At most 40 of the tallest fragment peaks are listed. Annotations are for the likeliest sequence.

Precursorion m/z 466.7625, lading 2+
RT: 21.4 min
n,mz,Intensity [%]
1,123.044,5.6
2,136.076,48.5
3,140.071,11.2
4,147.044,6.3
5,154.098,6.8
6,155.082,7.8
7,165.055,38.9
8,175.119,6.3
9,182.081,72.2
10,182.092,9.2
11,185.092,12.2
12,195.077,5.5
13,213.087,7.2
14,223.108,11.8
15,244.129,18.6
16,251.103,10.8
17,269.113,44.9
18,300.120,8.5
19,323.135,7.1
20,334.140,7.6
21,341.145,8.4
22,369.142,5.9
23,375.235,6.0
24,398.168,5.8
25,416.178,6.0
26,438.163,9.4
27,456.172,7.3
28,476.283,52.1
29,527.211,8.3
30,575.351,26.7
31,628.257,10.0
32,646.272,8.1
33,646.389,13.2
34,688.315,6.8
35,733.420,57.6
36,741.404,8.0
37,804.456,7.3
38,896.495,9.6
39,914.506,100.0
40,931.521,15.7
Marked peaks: y7 (733.420), y4 (476.283), y5 (575.351), y6 (646.389), b2-H2O (182.092), b4-NH3 (341.145), y8 (804.456), y1 (175.119), y3 (375.235)
Match: QASAVTVTR - 99%
Calculated monoisotopic mass: 931.5087 Da
Explained intensity: 26%
Cleavages seen: 7 of 8
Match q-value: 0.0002
Protein match: Mitochondrial Rho GTPase 1 (RHOT1, Q8IXI2)
Location: 395-403
Protein's organism: Homo sapiens

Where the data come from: organism=Homo sapiens. The sample: material: primary tumor tissue (colon); clinical group: colorectal adenocarcinoma; extract: HLA class I peptides (W6/32 immunoprecipitation). Was there a digestion step? No, the peptides were measured without protease treatment. Source instrument: Orbitrap Ascend.